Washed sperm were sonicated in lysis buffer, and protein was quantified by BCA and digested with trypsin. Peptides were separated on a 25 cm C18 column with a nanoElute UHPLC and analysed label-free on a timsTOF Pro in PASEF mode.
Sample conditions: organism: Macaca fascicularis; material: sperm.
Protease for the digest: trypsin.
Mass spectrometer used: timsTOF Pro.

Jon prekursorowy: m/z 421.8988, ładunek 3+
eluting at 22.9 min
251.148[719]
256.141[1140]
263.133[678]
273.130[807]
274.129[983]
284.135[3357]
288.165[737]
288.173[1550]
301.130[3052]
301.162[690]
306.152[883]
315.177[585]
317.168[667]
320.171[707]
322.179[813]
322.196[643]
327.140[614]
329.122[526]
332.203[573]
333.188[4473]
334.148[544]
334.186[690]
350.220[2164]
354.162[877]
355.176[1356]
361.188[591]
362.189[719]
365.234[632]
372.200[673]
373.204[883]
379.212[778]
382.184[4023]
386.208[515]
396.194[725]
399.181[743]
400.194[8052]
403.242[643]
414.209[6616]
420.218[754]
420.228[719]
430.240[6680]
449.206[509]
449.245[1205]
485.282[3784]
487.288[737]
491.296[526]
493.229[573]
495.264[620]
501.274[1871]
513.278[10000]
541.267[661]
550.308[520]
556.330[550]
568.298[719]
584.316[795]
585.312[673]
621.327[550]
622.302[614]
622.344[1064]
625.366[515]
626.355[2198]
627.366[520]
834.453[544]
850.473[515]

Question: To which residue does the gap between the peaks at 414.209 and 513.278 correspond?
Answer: The gap is 99.069, which matches valine (V), residue mass 99.068.

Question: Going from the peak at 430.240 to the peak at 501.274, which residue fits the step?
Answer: The difference is 71.034, which corresponds to alanine (A), residue mass 71.037.

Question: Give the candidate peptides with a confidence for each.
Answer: IHYVIHAPWK
Certainty: 0.98

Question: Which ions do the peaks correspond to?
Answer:
| m/z | ion |
|---|---|
| 333.188 | y2 +WK |
| 430.240 | y3 +P |
| 501.274 | y4 +A |
| 251.148 | b2 +IH |
| 414.209 | b3 +Y |
| 513.278 | b4 +V |
| 626.355 | b5 +I |
| 834.453 | b7 +HA |
| 315.177 | y2-H2O |
| 495.264 | b4-H2O |
| 373.204 | b6-H2O^2+ |
| 485.282 | a4 |
| 306.152 | int. HAP |
| 400.194 | int. HYV |

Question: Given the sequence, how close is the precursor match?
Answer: The calculated m/z equals 421.9047; accordingly, the error equals -14.1 ppm.

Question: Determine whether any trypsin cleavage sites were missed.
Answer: None present.